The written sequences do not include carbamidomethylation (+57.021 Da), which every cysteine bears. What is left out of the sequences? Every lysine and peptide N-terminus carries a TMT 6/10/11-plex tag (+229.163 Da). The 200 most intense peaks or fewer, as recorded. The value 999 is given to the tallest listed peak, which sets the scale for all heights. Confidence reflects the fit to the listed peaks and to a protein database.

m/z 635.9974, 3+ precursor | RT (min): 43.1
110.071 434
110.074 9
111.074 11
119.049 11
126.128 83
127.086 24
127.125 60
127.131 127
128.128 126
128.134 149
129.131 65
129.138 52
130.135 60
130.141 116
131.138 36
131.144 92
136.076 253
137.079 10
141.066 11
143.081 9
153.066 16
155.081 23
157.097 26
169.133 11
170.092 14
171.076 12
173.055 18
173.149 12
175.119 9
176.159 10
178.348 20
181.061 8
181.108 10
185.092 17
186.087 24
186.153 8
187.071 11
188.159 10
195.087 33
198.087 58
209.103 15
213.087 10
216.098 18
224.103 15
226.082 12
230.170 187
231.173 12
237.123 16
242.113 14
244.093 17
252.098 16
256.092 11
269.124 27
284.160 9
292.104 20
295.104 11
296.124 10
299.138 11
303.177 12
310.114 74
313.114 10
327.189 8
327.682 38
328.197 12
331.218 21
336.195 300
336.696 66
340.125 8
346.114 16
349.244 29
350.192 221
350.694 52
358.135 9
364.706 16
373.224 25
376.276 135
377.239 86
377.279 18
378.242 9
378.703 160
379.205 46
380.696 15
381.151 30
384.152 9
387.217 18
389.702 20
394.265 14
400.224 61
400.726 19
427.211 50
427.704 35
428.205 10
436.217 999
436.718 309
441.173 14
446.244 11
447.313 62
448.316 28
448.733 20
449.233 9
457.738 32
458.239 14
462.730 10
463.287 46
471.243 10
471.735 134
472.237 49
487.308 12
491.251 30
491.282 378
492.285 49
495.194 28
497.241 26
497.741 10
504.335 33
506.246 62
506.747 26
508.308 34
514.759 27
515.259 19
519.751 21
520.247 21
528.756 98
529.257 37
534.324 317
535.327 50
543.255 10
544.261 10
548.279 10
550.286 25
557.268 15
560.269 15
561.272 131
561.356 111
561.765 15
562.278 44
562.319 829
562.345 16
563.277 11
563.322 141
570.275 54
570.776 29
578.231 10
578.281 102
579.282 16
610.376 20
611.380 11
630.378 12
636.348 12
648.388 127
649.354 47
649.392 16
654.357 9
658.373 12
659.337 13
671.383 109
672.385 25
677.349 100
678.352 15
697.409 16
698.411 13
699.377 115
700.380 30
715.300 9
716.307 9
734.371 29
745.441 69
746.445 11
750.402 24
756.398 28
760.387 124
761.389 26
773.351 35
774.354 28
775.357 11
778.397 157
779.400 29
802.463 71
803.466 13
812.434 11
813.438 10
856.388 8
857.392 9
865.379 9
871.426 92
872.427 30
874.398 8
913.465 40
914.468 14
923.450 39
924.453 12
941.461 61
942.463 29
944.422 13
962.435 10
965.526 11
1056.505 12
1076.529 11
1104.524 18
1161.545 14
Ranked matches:
1. TCSVTYYGPSGQK	0.99
Calculated mass: 1904.9708 Da
Share of listed intensity explained: 29%
Cleavages seen: 12 of 12
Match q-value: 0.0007
Precursor neutral mass: 1904.970 Da
Termini: one end was not made by the enzyme
Peak labels:
reporter ion: 126.13
reporter ion: 127.13
reporter ion: 127.13
reporter ion: 128.13
reporter ion: 128.13
reporter ion: 129.13
reporter ion: 129.14
reporter ion: 130.14
reporter ion: 130.14
reporter ion: 131.14
reporter ion: 131.14
Imm-Y: 136.08
Imm-Y iso1: 137.08
internal GPS-H2O: 224.10
tag ion: 230.17
tag ion iso1: 231.17
internal GPS: 242.11
b1: 331.22
y5^2: 373.22
y1: 376.28
y1 iso1: 377.28
y2-NH3: 487.31
b2: 491.25
y2: 504.34
a3: 550.29
b3-H2O: 560.27
y3: 561.36
b3: 578.28
b3 iso1: 579.28
y4-H2O: 630.38
y4: 648.39
a4: 649.35
y4 iso1: 649.39
b4-H2O: 659.34
b4: 677.35
b4 iso1: 678.35
y5: 745.44
y5 iso1: 746.45
a5: 750.40
b5-H2O: 760.39
b5-H2O iso1: 761.39
b5: 778.40
b5 iso1: 779.40
y6: 802.46
y6 iso1: 803.47
a6: 913.47
a6 iso1: 914.47
b6-H2O: 923.45
b6-H2O iso1: 924.45
b6: 941.46
b6 iso1: 942.46
y7: 965.53
a7: 1076.53
b7: 1104.52
b8: 1161.55

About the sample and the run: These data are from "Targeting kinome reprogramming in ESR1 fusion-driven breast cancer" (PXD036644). Species listed for the study: Homo sapiens and Mus musculus. Recorded for this sample: material: patient-derived xenograft tumor; clinical group: ER-positive breast cancer; fraction: 05. The digesting enzyme was trypsin. Acquisition details: instrument LTQ Orbitrap, fragmentation HCD.